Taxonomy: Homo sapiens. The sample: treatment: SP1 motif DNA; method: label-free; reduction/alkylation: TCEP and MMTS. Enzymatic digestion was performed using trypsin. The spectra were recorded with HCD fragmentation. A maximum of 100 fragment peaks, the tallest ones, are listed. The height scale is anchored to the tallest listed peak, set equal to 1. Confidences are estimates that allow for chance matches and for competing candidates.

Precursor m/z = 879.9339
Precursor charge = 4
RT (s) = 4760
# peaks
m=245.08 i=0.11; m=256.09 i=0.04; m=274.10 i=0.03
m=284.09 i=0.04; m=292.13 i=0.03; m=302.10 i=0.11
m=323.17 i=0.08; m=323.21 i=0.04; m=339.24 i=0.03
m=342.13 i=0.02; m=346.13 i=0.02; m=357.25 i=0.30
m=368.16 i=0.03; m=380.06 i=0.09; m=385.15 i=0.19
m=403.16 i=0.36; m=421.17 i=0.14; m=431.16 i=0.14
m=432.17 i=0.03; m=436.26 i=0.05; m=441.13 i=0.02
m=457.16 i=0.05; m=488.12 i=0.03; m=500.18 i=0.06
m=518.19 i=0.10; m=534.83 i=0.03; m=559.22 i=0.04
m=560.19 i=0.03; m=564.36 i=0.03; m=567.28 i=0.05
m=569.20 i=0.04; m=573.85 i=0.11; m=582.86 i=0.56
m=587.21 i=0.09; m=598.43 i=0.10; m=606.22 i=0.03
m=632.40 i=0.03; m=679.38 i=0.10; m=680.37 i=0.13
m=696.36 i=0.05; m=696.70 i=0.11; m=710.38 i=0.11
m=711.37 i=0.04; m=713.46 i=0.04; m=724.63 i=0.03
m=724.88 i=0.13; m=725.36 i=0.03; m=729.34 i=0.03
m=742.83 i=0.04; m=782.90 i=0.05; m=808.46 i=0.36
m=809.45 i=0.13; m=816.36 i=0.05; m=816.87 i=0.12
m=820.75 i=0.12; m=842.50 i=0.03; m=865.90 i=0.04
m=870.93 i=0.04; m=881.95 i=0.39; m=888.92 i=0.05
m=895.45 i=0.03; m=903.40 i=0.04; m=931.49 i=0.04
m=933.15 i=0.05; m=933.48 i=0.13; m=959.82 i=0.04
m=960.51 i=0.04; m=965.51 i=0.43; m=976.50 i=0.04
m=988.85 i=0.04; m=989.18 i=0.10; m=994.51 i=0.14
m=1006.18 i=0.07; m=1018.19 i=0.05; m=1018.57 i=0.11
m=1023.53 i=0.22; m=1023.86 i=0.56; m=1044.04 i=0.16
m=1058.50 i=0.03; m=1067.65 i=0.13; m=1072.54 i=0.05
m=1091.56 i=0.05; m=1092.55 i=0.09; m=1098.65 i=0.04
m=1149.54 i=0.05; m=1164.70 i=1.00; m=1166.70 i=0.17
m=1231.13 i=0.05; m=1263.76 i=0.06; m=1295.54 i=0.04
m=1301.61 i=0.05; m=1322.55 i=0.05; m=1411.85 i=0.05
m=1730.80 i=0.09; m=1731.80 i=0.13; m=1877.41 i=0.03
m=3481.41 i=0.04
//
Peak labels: 357.25 y3, 598.43 y5, 713.46 y6, 842.50 y7, 1067.65 y9, 1164.70 y10, 582.86 y10(2+), 1263.76 y11, 632.40 y11(2+), 1044.04 y18(2+), 696.36 y18(3+), 933.15 y24(3+), 965.51 y25(3+), 994.51 y26(3+), 1023.53 y27(3+), 1072.54 y28(3+), 1091.56 y29(3+), 245.08 b2, 302.10 b3, 1058.50 b10, 1301.61 b12, 339.24 y3-H2O, 573.85 y10-H2O(2+), 284.09 b3-H2O, 431.16 b4-H2O, 518.19 b5-H2O, 274.10 a3, 292.13 internal GFS, 323.17 internal PPQ, 323.21 internal PPK, 342.13 internal DEP, 368.16 internal GYF, 436.26 internal PPQI, 457.16 internal PEDD, 564.36 internal PPQIK, 567.28 internal PPKED, 679.38 internal PPQIKD, 680.37 internal PPKEDI, 711.37 internal PQIKDE, 933.48 y24(3+)+i, 1023.86 y27(3+)+i
Ranked matches:
1. EN(+0.98)GFSSPPQIKDEPEDDGYFVPPKEDIKPLK: 99%
Chemical formula: C159H238N36O54
Calculated mass: 3515.6984 Da
Matched intensity: 55%
Bond coverage: 16 of 30
Protein match: DNA topoisomerase 1 (TOP1, P11387)
Location: 107-137
Taxon: Homo sapiens
Stretches of unproven order: E1-N2, P8-I10, K11-D12, P14-F20, P23-K24, I27-K28, P29-K31